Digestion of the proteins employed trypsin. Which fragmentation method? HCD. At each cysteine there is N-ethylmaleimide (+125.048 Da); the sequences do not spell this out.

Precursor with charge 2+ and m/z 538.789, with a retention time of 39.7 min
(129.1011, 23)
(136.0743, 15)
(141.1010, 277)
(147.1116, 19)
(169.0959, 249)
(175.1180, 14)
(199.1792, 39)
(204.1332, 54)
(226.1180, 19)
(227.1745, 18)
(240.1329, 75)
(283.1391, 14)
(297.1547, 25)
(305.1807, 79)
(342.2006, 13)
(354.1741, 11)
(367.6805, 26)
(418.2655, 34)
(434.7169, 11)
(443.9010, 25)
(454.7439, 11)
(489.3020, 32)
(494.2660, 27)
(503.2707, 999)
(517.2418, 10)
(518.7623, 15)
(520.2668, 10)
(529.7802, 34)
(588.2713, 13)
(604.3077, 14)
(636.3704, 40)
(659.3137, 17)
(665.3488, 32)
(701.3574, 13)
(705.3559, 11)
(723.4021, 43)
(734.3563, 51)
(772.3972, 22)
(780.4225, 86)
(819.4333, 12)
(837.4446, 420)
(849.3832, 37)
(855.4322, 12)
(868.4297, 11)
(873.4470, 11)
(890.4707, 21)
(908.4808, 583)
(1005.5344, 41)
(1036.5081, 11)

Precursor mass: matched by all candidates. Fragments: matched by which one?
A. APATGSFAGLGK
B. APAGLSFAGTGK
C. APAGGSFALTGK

C = APAGGSFALTGK. In terms of matched b and y ions, the counts are 10 for A, 14 for B and 21 for C.

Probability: 99%
Fragment matches:
y1-H2O: 129.1011
a2: 141.1010
y1: 147.1116
b2: 169.0959
y2: 204.1332
internal-PAG: 226.1180
b3: 240.1329
internal-PAGG: 283.1391
b4: 297.1547
y3: 305.1807
b5: 354.1741
y4: 418.2655
y10 2+: 454.7439
y5: 489.3020
y11-H2O 2+: 494.2660
y11 2+: 503.2707
internal-PAGGSF: 517.2418
prec-H2O 2+: 529.7802
b7: 588.2713
y6: 636.3704
b8: 659.3137
y7: 723.4021
b9: 772.3972
y8: 780.4225
y9-H2O: 819.4333
y9: 837.4446
b10-H2O: 855.4322
b10: 873.4470
y10-H2O: 890.4707
y10: 908.4808
y11: 1005.5344